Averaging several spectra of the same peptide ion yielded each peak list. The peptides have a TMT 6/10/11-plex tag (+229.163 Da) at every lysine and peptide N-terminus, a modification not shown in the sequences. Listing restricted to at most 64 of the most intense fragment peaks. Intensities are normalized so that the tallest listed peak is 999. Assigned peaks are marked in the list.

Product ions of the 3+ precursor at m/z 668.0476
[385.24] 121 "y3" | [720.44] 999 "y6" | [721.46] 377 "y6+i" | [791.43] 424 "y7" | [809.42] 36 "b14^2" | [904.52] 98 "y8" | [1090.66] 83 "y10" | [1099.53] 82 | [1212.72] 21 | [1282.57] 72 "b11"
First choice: AAQDIALADLAPTHPIR
Probability: 0.90
Share of listed intensity explained: 96%

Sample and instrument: The sample was sourced from Zea mays. The method of fragmentation was CID. The fragment scans are low resolution (about ±0.5 m/z).